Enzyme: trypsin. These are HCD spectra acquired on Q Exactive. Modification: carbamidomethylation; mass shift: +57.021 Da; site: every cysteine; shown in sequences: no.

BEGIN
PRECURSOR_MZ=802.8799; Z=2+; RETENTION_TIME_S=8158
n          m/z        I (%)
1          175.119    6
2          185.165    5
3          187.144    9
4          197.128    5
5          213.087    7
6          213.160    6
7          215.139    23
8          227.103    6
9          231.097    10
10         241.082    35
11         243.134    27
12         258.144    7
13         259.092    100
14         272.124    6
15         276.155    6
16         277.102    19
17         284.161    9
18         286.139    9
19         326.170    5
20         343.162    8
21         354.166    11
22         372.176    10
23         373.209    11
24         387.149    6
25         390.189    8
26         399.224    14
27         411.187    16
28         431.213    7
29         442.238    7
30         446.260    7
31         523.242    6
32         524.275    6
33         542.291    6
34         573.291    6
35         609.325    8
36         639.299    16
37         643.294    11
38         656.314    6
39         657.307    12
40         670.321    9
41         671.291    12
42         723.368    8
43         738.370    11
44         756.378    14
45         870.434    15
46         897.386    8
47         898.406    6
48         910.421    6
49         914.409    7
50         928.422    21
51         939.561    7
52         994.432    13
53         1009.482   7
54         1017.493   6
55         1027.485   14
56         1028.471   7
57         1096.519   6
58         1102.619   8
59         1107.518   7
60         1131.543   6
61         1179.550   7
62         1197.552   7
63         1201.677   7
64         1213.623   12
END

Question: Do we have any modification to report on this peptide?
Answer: No, none to report.

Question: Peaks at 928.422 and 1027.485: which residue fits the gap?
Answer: They sit 99.063 apart, and that matches valine (V) (residue mass 99.068).

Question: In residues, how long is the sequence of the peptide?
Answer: Length: 15 residues.

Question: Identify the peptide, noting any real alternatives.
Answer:
  EELGLDVGDVSTLEE, probability 0.99

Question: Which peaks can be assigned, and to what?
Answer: 277.102 (y2) | 390.189 (y3) | 259.092 (b2) | 372.176 (b3) | 657.307 (b6) | 756.378 (b7) | 928.422 (b9) | 1027.485 (b10) | 241.082 (b2-H2O) | 354.166 (b3-H2O) | 411.187 (b4-H2O) | 524.275 (b5-H2O) | 639.299 (b6-H2O) | 738.370 (b7-H2O) | 910.421 (b9-H2O) | 1009.482 (b10-H2O) | 1096.519 (b11-H2O) | 1197.552 (b12-H2O) | 231.097 (a2) | 187.144 (internal TL-CO) | 197.128 (internal TL-H2O) | 215.139 (internal TL) | 243.134 (internal EL) | 272.124 (internal DVG) | 286.139 (internal GLD) | 387.149 (internal DVGD) | 399.224 (internal LGLD) | 431.213 (internal STLE)

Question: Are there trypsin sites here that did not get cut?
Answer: Count: 0.

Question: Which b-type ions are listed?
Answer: b2, b3, b6, b7, b9 and b10.